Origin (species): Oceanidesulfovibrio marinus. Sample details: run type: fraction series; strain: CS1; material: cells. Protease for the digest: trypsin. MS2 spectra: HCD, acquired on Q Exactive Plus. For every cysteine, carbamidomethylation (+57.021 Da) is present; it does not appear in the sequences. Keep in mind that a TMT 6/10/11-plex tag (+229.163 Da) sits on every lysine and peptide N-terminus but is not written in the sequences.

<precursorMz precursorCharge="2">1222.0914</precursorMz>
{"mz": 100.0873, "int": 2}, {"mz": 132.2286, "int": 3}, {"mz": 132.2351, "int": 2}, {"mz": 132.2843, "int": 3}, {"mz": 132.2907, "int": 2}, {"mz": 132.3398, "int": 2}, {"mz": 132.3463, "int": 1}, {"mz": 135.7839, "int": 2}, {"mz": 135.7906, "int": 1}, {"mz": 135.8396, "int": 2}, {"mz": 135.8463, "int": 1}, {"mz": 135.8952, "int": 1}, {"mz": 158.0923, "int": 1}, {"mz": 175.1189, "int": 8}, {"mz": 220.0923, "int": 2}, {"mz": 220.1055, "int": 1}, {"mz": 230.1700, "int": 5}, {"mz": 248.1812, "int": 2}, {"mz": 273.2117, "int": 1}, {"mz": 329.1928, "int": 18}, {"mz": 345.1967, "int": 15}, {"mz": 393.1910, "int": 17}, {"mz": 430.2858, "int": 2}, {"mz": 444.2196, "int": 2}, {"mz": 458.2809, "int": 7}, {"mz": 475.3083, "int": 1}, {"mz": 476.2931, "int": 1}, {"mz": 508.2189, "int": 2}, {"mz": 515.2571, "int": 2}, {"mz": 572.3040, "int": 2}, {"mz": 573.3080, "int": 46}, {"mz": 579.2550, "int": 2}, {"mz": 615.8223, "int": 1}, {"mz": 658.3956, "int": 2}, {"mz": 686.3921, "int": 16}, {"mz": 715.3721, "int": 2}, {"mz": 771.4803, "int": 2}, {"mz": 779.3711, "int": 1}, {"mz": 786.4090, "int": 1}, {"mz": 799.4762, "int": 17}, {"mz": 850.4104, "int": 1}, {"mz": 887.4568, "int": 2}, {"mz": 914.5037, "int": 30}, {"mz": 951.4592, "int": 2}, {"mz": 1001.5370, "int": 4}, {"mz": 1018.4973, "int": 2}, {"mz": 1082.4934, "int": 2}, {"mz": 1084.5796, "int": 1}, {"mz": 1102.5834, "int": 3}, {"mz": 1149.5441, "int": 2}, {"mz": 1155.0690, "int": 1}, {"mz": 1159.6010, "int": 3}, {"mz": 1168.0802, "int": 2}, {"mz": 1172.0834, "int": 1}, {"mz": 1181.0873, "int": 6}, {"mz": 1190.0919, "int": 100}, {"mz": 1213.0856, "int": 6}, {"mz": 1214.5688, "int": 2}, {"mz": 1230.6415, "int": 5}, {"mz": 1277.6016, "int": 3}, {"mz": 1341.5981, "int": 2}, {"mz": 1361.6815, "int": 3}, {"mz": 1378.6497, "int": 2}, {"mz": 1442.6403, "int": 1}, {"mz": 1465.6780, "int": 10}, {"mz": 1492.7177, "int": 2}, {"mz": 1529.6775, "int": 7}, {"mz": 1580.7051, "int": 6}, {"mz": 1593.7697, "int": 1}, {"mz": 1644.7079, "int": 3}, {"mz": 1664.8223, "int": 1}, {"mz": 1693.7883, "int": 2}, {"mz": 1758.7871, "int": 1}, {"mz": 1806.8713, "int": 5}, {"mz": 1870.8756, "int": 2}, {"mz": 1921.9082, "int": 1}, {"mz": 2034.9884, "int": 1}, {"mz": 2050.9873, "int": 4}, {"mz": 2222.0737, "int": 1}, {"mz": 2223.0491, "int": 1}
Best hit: DLDLIDSTGAMMTASLADAM[+15.9949]R
Confidence: very high
Other candidates: none found
Chemical formula: C97[13C]4H172N25[15N]O37S3; Precursor error: +1.6 ppm; Backbone bonds with an ion: 18 of 20; From protein: Glycine betaine ABC transporter substrate-binding protein (DQK91_03140, A0A6P1ZJF1); Residues: 162-182; Order not fixed by the main ion series: S15-L16, A19-M20
Assignments:
- 175.12: y1+
- 393.19: y3+
- 508.22: y4+
- 579.26: y5+
- 779.37: y7+
- 850.41: y8+
- 951.46: y9+
- 1082.49: y10+
- 1341.60: y13+
- 1442.64: y14+
- 1529.68: y15+
- 1644.71: y16+
- 1870.88: y18+
- 345.20: b1+
- 458.28: b2+
- 573.31: b3+
- 686.39: b4+
- 799.48: b5+
- 914.50: b6+
- 1001.54: b7+
- 1102.58: b8+
- 1159.60: b9+
- 1230.64: b10+
- 1361.68: b11+
- 1492.72: b12+
- 1593.77: b13+
- 2050.99: b18+
- 158.09: y1-NH3+
- 329.19: y3-CH4SO+
- 444.22: y4-CH4SO+
- 515.26: y5-CH4SO+
- 715.37: y7-CH4SO+
- 786.41: y8-CH4SO+
- 887.46: y9-CH4SO+
- 1018.50: y10-CH4SO+
- 1149.54: y11-CH4SO+
- 1277.60: y13-CH4SO+
- 1378.65: y14-CH4SO+
- 1465.68: y15-CH4SO+
- 1580.71: y16-CH4SO+
- 1693.79: y17-CH4SO+
- 1806.87: y18-CH4SO+
- 1921.91: y19-CH4SO+
- 2034.99: y20-CH4SO+
- 1084.58: b8-H2O+
- 430.29: a2+
- 658.40: a4+
- 771.48: a5+
- 1190.09: precursor-CH4SO++
- 1213.09: precursor-H2O++
- 230.17: tag ion